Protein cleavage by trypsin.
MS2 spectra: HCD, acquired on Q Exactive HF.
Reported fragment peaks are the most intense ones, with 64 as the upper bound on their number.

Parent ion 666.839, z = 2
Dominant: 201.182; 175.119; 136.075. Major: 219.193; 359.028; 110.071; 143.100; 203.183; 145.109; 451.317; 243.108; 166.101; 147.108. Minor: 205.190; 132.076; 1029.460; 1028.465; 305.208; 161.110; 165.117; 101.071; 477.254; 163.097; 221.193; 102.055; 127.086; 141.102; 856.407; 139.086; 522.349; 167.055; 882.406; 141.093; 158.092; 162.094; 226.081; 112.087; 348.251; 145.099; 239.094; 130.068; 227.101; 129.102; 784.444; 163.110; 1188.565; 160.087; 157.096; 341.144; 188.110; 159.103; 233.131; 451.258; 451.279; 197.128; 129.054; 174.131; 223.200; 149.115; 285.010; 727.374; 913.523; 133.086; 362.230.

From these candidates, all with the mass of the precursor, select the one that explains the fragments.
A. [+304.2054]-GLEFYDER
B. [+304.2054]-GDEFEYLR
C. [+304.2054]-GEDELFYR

Result: B, [+304.2054]-GDEFEYLR. In terms of matched b and y ions, the counts are 2 for A, 7 for B and 3 for C.

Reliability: 99%
Fragment matches:
y1 175.119
y3 451.258
y5 727.374
y6 856.407
b1 362.230
b2 477.254
b5 882.406
y1-NH3 158.092
imm E 102.055
imm R-NH3 112.087
imm Y 136.075
intact tag 305.208